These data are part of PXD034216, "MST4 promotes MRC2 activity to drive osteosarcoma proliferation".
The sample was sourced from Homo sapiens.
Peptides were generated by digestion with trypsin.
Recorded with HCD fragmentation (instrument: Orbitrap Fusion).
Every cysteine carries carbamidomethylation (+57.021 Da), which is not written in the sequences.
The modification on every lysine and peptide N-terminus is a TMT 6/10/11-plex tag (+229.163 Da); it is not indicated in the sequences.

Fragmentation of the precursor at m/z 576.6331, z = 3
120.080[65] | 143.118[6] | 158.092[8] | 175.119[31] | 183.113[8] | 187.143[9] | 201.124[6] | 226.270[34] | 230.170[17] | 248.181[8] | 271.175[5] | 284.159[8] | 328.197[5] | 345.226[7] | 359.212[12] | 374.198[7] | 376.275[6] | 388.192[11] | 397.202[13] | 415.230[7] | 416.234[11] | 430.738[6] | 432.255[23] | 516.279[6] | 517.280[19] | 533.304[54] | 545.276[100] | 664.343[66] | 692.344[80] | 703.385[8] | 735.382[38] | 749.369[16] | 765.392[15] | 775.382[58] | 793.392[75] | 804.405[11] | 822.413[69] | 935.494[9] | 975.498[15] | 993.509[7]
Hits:
* EGEFTLSAMTSGIR [very strong]
Mods: only the fixed ones | Formula: C71[13C]4H123N18[15N]O25S | Monoisotopic mass: 1726.8763 Da | Error: +0.7 ppm | Matched intensity: 86% | Bond coverage: 12 of 13 | Source protein: Myosin phosphatase Rho-interacting protein (MPRIP, Q6WCQ1) | Position in protein: 458-471 | Taxon: Homo sapiens | Precursor neutral mass: 1726.877 Da
Assignments: y1 175.119; y3 345.226; y4 432.255; y5 533.304; y6 664.343; y7 735.382; y8 822.413; y9 935.494; b1 359.212; b2 416.234; b3 545.276; b4 692.344; b5 793.392; b7 993.509; y1-NH3 158.092; y2-NH3 271.175; y3-NH3 328.197; y4-NH3 415.230; y5-NH3 516.279; y8-H2O 804.405; b5-H2O 775.382; b7-H2O 975.498; a3 517.280; a5 765.392; internal LS-H2O 183.113; internal LS 201.124; immonium F 120.080; whole tag 230.170